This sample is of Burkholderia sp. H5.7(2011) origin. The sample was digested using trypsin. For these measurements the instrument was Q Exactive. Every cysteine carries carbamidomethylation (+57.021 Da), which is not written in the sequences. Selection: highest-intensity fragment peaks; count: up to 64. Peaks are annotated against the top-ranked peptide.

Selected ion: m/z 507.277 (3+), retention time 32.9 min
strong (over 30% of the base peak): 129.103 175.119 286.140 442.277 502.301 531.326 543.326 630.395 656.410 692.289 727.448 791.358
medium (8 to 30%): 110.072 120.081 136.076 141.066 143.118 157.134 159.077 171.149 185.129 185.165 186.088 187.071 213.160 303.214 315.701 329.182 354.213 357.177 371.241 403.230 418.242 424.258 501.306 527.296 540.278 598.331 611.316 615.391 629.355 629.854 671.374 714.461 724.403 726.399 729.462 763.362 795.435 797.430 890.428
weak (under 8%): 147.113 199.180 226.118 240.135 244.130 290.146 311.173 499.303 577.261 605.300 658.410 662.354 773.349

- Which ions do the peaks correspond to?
  147.113 y1+ +K; 303.214 y2+ +R; 418.242 y3+ +D; 531.326 y4+ +L; 630.395 y5+ +V; 315.701 y5++; 729.462 y6+ +V; 187.071 b2+ +AD; 577.261 b5+ +DKF; 692.289 b6+ +D; 791.358 b7+ +V; 890.428 b8+ +V; 129.103 y1-H2O+; 773.349 b7-H2O+; 159.077 a2+; 763.362 a7+; 120.081 Imm-F

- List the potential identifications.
  ADDKFDVVVLDRK (prob. 0.99)

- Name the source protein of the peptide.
  Elongation factor P (efp, A0AA89CHE1, Burkholderia cepacia), residues 56 to 68; number of other genes with the same peptide: 1.